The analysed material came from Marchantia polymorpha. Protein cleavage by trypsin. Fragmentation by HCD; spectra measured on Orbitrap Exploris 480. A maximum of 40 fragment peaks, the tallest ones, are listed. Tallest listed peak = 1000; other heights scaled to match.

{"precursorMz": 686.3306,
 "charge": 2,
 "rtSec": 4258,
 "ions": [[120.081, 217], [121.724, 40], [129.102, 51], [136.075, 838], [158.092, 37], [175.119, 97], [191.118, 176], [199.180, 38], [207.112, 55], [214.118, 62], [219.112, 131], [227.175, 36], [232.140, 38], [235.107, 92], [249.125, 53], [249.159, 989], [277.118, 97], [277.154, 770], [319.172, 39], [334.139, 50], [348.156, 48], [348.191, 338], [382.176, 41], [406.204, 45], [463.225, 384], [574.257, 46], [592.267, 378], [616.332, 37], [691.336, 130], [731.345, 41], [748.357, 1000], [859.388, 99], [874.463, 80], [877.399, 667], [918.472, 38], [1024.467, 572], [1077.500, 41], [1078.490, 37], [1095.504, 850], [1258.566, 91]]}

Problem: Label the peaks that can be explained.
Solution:
* 748.357 = y8
* 249.159 = a2
* 1095.504 = y11
* 136.075 = immonium Y
* 277.154 = b2
* 877.399 = y9
* 1024.467 = y10
* 463.225 = y5
* 592.267 = y6
* 348.191 = b3
* 120.081 = immonium F
* 191.118 = int AF-CO
* 219.112 = int AF
* 691.336 = y7
* 859.388 = y9-H2O
* 277.118 = int FE
* 175.119 = y1
* 235.107 = int YA
* 1258.566 = y12
* 207.112 = int YA-CO
* 249.125 = int FE-CO
* 334.139 = int FEG
* 348.156 = int AFE
* 574.257 = y6-H2O
* 406.204 = y4
* 1077.500 = y11-H2O
* 382.176 = int YAF
* 319.172 = y3
* 232.140 = y2
* 158.092 = y1-NH3

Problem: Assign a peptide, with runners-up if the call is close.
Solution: LYAFEGVEGSSGR
Confidence: 99%

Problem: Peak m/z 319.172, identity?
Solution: You are looking at y3 at m/z 319.172, which corresponds to the last 3 residues (SGR), charge 1+.